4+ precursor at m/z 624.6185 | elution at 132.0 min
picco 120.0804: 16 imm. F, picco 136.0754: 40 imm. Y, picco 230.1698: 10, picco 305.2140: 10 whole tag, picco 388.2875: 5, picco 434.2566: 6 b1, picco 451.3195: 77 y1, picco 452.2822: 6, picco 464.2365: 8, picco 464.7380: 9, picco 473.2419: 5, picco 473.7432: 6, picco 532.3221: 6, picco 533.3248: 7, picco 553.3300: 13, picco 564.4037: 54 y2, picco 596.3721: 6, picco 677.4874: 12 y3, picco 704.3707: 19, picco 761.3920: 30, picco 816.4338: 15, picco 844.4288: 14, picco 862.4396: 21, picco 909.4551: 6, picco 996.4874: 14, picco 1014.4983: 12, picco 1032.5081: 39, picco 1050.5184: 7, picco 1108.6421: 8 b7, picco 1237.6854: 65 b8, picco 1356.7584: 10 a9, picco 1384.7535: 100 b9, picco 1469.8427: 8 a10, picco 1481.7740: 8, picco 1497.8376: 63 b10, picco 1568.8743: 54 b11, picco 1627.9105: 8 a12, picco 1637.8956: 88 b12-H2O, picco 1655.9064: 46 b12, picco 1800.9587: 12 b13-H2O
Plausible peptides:
- [TMTpro]-ERPPNPIEFLASYLLK[TMTpro] (0.99)
Formula: C105[13C]14H189N23[15N]4O30
Calculated mass: 2494.4445 Da
Precursor mass error: +0.2 ppm
Intensity explained: 72%
Backbone bonds with an ion: 10 of 15
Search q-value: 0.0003
Protein match: Protein dpy-30 homolog (Dpy30, Q99LT0)
Location: 75-90
Organism: Mus musculus
Order not shown by the fragments: R2-I7

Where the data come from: This sample is of Mus musculus origin. The protease used was trypsin. Instrument for these spectra: Orbitrap Fusion Lumos.